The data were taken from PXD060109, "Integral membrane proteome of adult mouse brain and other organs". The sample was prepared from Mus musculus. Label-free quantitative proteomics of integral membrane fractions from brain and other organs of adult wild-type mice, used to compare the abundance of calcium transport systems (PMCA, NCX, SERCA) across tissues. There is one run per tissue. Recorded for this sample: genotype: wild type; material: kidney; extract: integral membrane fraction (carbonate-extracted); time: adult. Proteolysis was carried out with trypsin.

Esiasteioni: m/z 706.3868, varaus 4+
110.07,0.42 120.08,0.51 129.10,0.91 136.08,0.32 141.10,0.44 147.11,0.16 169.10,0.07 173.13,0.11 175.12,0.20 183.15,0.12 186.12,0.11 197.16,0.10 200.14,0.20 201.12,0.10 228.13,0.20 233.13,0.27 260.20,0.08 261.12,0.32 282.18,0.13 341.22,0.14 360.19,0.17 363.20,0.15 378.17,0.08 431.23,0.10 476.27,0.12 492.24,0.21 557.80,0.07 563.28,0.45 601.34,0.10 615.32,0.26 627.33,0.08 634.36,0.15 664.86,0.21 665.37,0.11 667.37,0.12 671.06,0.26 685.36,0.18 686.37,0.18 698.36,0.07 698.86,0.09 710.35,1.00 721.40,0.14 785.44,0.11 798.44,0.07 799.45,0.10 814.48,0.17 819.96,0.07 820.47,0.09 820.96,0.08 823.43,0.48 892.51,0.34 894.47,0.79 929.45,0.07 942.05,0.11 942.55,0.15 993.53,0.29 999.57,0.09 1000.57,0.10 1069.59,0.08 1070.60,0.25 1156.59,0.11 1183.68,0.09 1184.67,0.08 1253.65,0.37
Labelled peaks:
imm H 110.07
imm F 120.08
imm Y 136.08
b2-H2O++ 141.10
y1+ 175.12
internal PY-CO 233.13
internal PY 261.12
b2-NH3+ 282.18
internal PYV 360.19
y3+ 363.20
internal YDV 378.17
internal PYVA 431.23
b8++ 476.27
y4+ 492.24
b9++ 557.80
y5+ 563.28
b10++ 615.32
y11++ 627.33
b11++ 664.86
b17+++ 667.37
y6+ 710.35
b12++ 721.40
b13++ 785.44
b7+ 814.48
y7+ 823.43
y8+ 894.47
y9+ 993.53
b17++ 1000.57
y10+ 1156.59
y11+ 1253.65
Hits:
#1 K[Carbamidomethyl]LLTPGFHYDVLKPYVAIFAESTR, low, 55%
#2 [Carbamidomethyl]-KLLTPGFHYDVLKPYVAIFAESTR, very low, 30%